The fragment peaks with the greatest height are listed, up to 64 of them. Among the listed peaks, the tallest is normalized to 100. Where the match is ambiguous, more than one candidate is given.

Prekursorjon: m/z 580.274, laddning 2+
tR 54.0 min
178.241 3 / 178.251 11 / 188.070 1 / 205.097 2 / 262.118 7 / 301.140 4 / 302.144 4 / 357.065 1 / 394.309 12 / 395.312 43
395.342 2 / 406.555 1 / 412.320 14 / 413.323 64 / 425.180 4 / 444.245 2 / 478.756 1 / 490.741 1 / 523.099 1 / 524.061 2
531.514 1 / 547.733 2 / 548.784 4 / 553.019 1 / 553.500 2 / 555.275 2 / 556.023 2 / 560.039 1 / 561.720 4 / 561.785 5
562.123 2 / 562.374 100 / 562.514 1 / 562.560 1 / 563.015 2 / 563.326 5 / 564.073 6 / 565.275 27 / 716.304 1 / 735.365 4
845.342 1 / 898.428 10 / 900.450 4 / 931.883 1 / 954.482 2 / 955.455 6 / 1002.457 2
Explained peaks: 205.097 -> y1 +W; 262.118 -> y2 +G; 425.180 -> y3 +Y; 716.304 -> y5 +QY; 845.342 -> y6 +E; 444.245 -> b4; 735.365 -> b6 +QY; 898.428 -> b7 +Y; 955.455 -> b8 +G; 555.275 -> b5-17
Possible peptides:
1. KSVEQYYGW (prob. 0.90)
PTMs: none | Molecular formula: C55H74N12O16 | Share of listed intensity explained: 10% | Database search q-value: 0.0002 | Protein: YEATS domain-containing protein 2 (YEATS2, Q9ULM3) | Observed mass: 1158.533 Da | Order not fixed by the main ion series: K1-V3, Q5-Y6

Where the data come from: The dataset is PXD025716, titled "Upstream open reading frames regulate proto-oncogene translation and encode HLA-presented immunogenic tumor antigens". Sample source (organism): Homo sapiens. Experimental condition: material: CD34-enriched hematopoietic progenitor cells from mobilized blood; clinical group: benign (no hematological malignancy); extract: HLA class I peptides (W6/32 immunoaffinity); method: nano-LC-MS/MS, Orbitrap Fusion Lumos, CID, positive. Sample preparation did not include digestion with a protease. Frag. method: CID.